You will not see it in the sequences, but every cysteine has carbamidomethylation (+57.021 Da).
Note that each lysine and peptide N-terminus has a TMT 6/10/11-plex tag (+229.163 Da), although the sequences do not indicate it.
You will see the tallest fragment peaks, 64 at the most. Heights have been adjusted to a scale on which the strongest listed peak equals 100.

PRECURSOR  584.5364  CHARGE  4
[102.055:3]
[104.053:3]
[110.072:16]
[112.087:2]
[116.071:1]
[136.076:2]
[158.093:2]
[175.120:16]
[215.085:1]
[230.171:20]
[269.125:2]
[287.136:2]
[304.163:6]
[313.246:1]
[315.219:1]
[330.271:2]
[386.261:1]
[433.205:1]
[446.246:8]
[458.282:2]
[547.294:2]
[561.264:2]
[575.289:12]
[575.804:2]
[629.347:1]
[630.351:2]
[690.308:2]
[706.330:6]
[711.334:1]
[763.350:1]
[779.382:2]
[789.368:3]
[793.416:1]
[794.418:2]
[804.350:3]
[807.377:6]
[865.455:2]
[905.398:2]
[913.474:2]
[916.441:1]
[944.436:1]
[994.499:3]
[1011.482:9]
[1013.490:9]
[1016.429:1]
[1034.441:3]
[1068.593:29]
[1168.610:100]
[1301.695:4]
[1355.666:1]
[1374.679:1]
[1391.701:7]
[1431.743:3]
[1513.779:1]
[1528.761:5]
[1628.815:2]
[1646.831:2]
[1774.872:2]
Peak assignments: 102.06 = imm E; 104.05 = imm M; 110.07 = imm H; 112.09 = imm R-NH3; 158.09 = y1-NH3+; 175.12 = y1+; 230.17 = cleaved tag; 287.14 = y2-NH3+; 304.16 = y2+; 433.21 = y3+; 446.25 = b2+; 547.29 = a3+; 561.26 = y4+; 575.29 = b3+; 690.31 = y5+; 706.33 = b4+; 779.38 = a5+; 789.37 = b5-H2O+; 804.35 = y6+; 807.38 = b5+; 905.40 = y7+; 916.44 = a6+; 944.44 = b6+; 1016.43 = y8-H2O+; 1034.44 = y8+; 1301.70 = b7+; 1374.68 = y9-NH3+; 1391.70 = y9+; 1513.78 = b9-H2O+; 1528.76 = y10+; 1628.82 = b10-NH3+; 1774.87 = b11+
Ranked matches:
1) TDEMTHKETNEQEER - almost certain, 99%
Formula: C89[13C]8H157N25[15N]2O37S
Error: +0.1 ppm
Share of listed intensity explained: 44%
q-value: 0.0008
Source protein: Protein ELYS (AHCTF1, Q8WYP5)
Protein positions: 2069-2083
Species: Homo sapiens

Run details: The sample derives from Homo sapiens. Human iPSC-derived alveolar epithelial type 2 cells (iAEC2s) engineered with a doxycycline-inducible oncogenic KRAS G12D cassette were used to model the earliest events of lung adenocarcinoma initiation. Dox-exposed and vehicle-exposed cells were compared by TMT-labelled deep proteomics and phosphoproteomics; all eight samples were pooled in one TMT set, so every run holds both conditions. Proteins were digested with trypsin. Mass spectrometer: Q Exactive HF-X. Fragment m/z values are singly charged equivalents where a charge could be assigned, and as recorded otherwise.